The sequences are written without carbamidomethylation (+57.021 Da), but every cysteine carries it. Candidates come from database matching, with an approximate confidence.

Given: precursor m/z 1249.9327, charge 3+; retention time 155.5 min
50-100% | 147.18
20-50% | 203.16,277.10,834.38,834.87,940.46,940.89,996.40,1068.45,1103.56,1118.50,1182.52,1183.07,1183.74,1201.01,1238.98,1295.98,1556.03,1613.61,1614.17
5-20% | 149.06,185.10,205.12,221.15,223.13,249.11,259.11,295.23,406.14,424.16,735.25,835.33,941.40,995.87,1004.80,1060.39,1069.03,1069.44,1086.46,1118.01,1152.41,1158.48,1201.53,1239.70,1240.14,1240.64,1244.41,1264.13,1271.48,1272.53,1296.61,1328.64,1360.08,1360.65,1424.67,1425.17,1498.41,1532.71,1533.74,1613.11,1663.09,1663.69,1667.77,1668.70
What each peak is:
- y1, 147.18
- y10, 1103.56
- y12, 1328.64
- y15, 1667.77
- y15++, 834.38
- y17++, 940.46
- y18++, 1004.80
- y19++, 1068.45
- y20++, 1118.50
- y21++, 1182.52
- y22++, 1238.98
- y23++, 1295.98
- y24++, 1360.65
- y25++, 1425.17
- y26++, 1498.41
- y27++, 1556.03
- y28++, 1613.61
- y29++, 1663.09
- b2, 277.10
- b3, 424.16
- b9, 1158.48
- b10, 1271.48
- y10-NH3, 1086.46
- b2-H2O, 259.11
- b3-H2O, 406.14
- b6-H2O, 735.25
- a2, 249.11
- b10 isotope, 1272.53
Sequences that fit:
1) EFFVDDFEELLEVQQPDPNQPKPEGDQM(+15.99)AVLK: 99%
PTMs: oxidation on M28
Chemical formula: C167H251N39O57S
Precursor error: +2.7 ppm
Cleavages seen: 18 of 31
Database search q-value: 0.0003
Protein match: Disco-interacting protein 2 homolog A (Dip2a, Q8BWT5)
Location: 242-273

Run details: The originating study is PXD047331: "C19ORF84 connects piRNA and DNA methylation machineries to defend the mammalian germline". Organism(s): Mus musculus. Digestion of the proteins employed trypsin. MS/MS on Orbitrap Fusion Lumos, fragmentation by HCD. Expect fragment mass errors of up to 0.5 m/z.